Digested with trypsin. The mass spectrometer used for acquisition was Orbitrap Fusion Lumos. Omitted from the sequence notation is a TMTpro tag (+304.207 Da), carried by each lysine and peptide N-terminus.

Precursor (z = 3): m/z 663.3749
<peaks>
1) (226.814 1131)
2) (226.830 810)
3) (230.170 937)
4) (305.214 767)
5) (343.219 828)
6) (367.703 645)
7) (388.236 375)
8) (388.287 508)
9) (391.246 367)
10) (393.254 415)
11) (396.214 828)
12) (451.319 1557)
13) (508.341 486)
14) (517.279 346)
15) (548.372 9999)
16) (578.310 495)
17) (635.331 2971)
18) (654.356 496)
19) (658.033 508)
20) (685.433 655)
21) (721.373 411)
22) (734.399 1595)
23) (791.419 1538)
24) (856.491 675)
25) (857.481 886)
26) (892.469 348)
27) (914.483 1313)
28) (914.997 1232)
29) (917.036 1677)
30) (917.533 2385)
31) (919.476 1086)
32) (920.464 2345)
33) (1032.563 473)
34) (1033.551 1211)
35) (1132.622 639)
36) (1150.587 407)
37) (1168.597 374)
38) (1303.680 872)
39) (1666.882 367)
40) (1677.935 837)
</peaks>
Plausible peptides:
- GGSEVGQ[Deamidated]LVGNHPK (prob. 90%)
- GGSEVGQLVGN[Deamidated]HPK (prob. 5%)
Mods: deamidation on Q7; Formula: C74[13C]14H144N20[15N]4O27; Monoisotopic mass: 1987.0984 Da; Precursor mass error: +2.3 ppm; Matched intensity: 57%; Order taken from the database: G1-E4, G10-N11
Fragment assignments for the first candidate: y1+ +K 451.319 | y2+ +P 548.372 | y3+ +H 685.433 | y3++ 343.219 | y5+ +GN 856.491 | b4+ 635.331 | b5+ +V 734.399 | b6+ +G 791.419 | b7+ +Q[Deamidated] 920.464 | b8+ +L 1033.551 | b9+ +V 1132.622 | b11+ +GN 1303.680 | a7+ 892.469 | tag ion 305.214